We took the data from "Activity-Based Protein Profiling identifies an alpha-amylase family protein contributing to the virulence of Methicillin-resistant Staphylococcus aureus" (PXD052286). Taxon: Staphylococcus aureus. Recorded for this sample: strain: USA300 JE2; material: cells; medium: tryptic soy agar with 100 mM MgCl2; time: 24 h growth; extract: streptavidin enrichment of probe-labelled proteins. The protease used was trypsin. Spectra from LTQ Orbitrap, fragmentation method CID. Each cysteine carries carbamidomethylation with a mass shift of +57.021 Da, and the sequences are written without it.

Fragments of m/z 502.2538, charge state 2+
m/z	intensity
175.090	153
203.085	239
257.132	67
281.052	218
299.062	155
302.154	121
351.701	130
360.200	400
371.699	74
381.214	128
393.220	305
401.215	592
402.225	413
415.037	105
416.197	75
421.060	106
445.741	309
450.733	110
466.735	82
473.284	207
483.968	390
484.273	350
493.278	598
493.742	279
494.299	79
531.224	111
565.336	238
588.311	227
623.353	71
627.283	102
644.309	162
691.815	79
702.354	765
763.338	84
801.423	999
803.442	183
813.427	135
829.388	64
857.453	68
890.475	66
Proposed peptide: AMVNDLGQR, 0.99
PTMs: none; Elemental formula: C40H70N14O14S; Calculated monoisotopic mass: 1002.4917 Da; Mass error: +1.4 ppm; Bonds covered: 7 of 8; Protein: Translation initiation factor IF-2 (infB, P65133); Species: Staphylococcus aureus; Precursor neutral mass: 1002.493 Da; Order taken from the database: G7-Q8
Matched peaks:
175.090: a2
203.085: b2
302.154: b3
360.200: y3
401.215: y7²⁺
416.197: b4
466.735: y8²⁺
473.284: y4
493.742: parent-NH3²⁺
531.224: b5
588.311: y5
627.283: b6-NH3
644.309: b6
702.354: y6
801.423: y7
829.388: b8